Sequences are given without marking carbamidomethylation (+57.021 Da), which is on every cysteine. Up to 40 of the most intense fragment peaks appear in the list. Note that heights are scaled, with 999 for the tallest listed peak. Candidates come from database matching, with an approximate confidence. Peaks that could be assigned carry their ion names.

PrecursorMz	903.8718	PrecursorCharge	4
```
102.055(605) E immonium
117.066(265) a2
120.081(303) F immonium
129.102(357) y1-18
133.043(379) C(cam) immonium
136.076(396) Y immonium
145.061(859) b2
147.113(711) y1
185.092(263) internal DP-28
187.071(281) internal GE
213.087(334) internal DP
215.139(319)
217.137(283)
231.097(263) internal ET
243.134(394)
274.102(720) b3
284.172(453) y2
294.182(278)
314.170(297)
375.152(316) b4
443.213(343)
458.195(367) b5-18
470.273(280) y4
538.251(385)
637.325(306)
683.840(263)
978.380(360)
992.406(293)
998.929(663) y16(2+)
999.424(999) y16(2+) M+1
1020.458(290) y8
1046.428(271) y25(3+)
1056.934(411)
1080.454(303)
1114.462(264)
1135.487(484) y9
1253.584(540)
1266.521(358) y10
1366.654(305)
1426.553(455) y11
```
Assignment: SGETTYSCRDCAIDPTCVLCMDCFQDSVHK - high
Modified residues: only the fixed ones
Mass error: +0.8 ppm
Intensity explained: 67%
Bond coverage: 12 of 29
Protein's organism: Homo sapiens
Measured neutral mass: 3611.458 Da
Stretches of unproven order: S1-G2, Y6-D14, P15-L19, C23-D26, S27-V28

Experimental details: Sample source (organism): Homo sapiens. Experimental condition: material: colorectal tissue, microdissected cells (FFPE); clinical group: adenoma. The peptides result from digestion with trypsin. The technique used to fragment the peptides was HCD.